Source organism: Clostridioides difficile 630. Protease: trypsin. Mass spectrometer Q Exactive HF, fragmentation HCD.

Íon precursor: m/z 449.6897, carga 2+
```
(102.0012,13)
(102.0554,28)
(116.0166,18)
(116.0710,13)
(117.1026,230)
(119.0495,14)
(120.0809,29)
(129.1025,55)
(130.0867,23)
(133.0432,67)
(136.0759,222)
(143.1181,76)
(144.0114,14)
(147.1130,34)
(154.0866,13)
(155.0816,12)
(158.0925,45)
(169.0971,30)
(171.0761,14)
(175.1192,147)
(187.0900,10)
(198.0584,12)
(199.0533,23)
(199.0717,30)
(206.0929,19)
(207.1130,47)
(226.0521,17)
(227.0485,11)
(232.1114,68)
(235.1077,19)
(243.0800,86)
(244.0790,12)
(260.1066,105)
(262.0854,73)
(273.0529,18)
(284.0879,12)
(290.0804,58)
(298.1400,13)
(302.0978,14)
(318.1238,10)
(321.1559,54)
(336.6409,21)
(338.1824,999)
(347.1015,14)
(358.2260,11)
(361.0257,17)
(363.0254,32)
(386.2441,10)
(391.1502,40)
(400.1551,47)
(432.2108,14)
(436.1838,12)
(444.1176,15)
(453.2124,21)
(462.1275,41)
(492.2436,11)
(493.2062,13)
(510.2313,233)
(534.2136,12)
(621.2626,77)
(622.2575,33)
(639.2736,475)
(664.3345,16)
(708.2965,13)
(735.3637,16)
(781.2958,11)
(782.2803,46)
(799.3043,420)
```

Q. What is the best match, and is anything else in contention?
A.
1. VC[Carbamidomethyl]EGDYR (confidence 99%)

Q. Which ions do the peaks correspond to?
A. 102.0554 E immonium, 133.0432 C(cam) immonium, 136.0759 Y immonium, 158.0925 y1-NH3, 175.1192 y1, 232.1114 a2, 260.1066 b2, 262.0854 int. C[Carbamidomethyl]E-CO, 284.0879 int. EGD-H2O, 290.0804 int. C[Carbamidomethyl]E, 302.0978 int. EGD, 321.1559 y2-NH3, 338.1824 y2, 347.1015 int. C[Carbamidomethyl]EG, 391.1502 y6-H2O(2+), 400.1551 y6(2+), 436.1838 y3-NH3, 453.2124 y3, 462.1275 int. C[Carbamidomethyl]EGD, 493.2062 y4-NH3, 510.2313 y4, 621.2626 y5-H2O, 639.2736 y5, 781.2958 y6-H2O, 782.2803 y6-NH3, 799.3043 y6

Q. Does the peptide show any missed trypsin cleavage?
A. No missed cleavages.

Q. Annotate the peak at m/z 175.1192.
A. m/z 175.1192 is labelled y1, which refers to the last residue (R), charge 1+.

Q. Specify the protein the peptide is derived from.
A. D-2-hydroxyacid dehydrogenase (NAD(+)) (ldhA, Q5U922), residues 129 to 135; it is shared, with other genes numbering 1.